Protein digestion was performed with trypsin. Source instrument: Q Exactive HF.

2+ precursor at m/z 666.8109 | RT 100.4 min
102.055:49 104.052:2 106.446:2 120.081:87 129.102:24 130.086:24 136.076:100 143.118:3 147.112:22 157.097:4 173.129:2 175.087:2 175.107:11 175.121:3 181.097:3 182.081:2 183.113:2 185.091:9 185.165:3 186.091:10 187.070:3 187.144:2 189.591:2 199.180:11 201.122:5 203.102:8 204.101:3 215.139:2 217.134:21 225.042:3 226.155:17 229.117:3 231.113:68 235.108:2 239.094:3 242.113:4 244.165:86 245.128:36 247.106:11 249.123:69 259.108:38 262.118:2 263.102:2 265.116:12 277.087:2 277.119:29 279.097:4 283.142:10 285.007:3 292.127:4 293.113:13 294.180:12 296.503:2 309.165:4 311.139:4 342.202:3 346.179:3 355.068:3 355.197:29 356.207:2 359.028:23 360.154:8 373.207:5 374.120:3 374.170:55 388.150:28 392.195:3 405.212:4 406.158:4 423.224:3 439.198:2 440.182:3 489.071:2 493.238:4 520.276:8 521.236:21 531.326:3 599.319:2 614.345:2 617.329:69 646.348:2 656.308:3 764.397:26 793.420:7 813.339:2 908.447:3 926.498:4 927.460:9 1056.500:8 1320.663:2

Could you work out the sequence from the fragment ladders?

The precursor at m/z 666.8109 with charge 2+ has a neutral mass of 1331.607 Da.

Here is the y series, read from the C-terminus and starting from water plus a proton (19.018):
y1 147.112: +128.094 = K
y2 244.165: +97.053 = P
y3 373.207: +129.042 = E
y4 520.276: +147.069 = F
y5 617.329: +97.053 = P
y6 764.397: +147.068 = F
y7 927.460: +163.063 = Y
y8 1056.500: +129.040 = E
The gap from the last y ion to the whole peptide (MH+) is 276.11, which corresponds to a mass that would fit E + F

b series, N-terminal end first, starting from the mass of a proton (1.007):
b2 277.119: +276.112 = a mass that would fit E + F
b3 406.158: +129.039 = E
b? 813.339: +407.181 = residues left unassigned

Putting the steps together: [gap 276.112]EYFPFEPK. This is not a full sequence.

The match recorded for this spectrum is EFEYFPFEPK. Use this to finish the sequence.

The gap of 276.112 is EF, calculated 276.111.
Its calculated mass is 1331.607 Da, and the precursor gives 1331.607.

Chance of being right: 99%
Assignments: [(102.055, "a1"), (120.081, "imm F"), (129.102, "y1-H2O"), (130.086, "y1-NH3"), (136.076, "imm Y"), (147.112, "y1"), (217.134, "internal FP-CO"), (226.155, "y2-H2O"), (244.165, "y2"), (245.128, "internal FP"), (249.123, "a2"), (259.108, "b2-H2O"), (265.116, "internal EY-CO"), (277.119, "b2"), (283.142, "internal YF-CO"), (293.113, "internal EY"), (309.165, "y5++"), (311.139, "internal YF"), (355.197, "y3-H2O"), (373.207, "y3"), (374.170, "internal PFE"), (388.150, "b3-H2O"), (392.195, "internal FPF"), (406.158, "b3"), (440.182, "internal FEY"), (520.276, "y4"), (521.236, "internal FPFE"), (599.319, "y5-H2O"), (617.329, "y5"), (764.397, "y6"), (813.339, "b6"), (927.460, "y7"), (1056.500, "y8")]